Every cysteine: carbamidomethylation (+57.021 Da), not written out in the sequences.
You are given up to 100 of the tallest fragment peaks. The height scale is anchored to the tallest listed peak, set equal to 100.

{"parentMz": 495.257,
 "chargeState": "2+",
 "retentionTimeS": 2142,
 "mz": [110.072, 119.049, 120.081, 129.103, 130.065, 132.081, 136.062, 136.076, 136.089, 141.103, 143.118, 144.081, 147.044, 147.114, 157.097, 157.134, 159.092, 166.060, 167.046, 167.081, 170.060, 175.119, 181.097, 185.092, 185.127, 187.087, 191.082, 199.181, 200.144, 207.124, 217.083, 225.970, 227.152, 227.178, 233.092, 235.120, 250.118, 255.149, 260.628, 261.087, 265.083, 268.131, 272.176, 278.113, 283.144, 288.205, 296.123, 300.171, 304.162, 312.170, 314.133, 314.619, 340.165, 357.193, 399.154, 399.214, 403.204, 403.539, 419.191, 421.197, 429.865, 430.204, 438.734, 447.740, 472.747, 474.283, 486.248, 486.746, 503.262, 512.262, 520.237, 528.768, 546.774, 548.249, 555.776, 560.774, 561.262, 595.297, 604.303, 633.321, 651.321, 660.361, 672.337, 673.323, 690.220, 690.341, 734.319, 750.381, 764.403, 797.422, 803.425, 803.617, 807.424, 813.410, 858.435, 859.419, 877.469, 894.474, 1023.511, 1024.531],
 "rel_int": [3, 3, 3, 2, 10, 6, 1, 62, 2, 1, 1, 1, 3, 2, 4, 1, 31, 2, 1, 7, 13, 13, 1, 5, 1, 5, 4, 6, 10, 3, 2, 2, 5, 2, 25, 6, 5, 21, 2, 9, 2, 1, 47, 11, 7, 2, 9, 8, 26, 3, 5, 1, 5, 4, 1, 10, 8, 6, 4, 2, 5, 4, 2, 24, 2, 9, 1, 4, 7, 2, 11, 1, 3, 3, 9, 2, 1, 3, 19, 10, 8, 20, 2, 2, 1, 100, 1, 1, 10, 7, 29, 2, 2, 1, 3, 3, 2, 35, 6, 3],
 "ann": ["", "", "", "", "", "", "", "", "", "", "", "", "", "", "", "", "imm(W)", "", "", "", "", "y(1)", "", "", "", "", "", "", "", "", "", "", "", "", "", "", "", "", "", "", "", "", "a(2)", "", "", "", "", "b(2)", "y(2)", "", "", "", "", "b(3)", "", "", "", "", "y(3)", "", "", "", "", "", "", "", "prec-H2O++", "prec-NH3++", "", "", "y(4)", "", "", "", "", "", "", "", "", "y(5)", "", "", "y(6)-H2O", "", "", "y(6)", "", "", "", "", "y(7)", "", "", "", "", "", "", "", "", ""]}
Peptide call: WLGLTDER
Match confidence: near certain
Modified residues: none
Chemical formula: C44H68N12O14
Monoisotopic mass: 988.4978 Da
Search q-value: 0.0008
Neutral mass: 988.499 Da
Cleavage: one end was not made by the enzyme
Order not fixed by the main ion series: none

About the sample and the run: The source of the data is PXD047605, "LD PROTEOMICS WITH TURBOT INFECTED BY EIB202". Sample origin: Scophthalmus maximus. Experimental condition: material: liver lipid droplets; time: 48 hours post-injection; treatment: PBS injection (control). Enzymatic digestion was performed using trypsin. Which instrument and fragmentation? Q Exactive HF and HCD.